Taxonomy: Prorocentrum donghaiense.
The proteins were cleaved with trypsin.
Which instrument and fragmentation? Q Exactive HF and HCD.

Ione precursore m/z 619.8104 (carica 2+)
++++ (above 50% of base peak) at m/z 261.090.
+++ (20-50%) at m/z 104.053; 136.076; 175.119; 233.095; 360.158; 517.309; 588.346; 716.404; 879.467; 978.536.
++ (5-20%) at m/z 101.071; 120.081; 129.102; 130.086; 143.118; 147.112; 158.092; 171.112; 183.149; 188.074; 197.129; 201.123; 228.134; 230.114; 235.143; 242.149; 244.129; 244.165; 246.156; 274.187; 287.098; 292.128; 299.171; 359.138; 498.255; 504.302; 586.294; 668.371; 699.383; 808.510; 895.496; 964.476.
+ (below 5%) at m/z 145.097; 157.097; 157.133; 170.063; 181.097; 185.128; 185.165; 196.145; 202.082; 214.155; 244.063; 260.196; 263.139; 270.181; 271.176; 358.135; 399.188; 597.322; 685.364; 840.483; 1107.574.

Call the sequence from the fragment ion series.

The 2+ precursor ion, m/z 619.8104, has neutral mass 1237.606 Da.

Start at 19.018 (water plus a proton) and follow the y series from the C-terminus:
y1 175.119: +156.101 = R
y(n) 517.309: +342.190 = possibly R + W
y(n) 588.346: +71.037 = A
y(n) 716.404: +128.058 = Q
y(n) 879.467: +163.063 = Y
y(n) 978.536: +99.069 = V
y(n) 1107.574: +129.038 = E
Last y -> MH+ (whole peptide): 131.04 = M

Stepping through the b ions from the N-terminus, beginning from a proton (1.007):
b2 261.090: +260.083 = possibly E + M
b3 360.158: +99.068 = V

These steps get as far as MEVYQA<gap 342.190>R, leaving the gaps open.

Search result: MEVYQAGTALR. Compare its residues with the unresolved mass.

- GTAL: calculated 342.190, observed 342.190
Calculated mass 1237.613 Da; observed 1237.606 Da.

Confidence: 99%
Interpreted peaks: {"101.071": "Q immonium", "104.053": "M immonium", "136.076": "Y immonium", "157.133": "internal AL-CO", "158.092": "y1-NH3", "175.119": "y1", "185.128": "internal AL", "230.114": "internal AGT", "233.095": "a2", "235.143": "internal VY-CO", "261.090": "b2", "263.139": "internal VY", "271.176": "y2-NH3", "292.128": "internal YQ", "360.158": "b3", "517.309": "y5", "588.346": "y6", "699.383": "y7-NH3", "716.404": "y7", "879.467": "y8", "978.536": "y9", "1107.574": "y10"}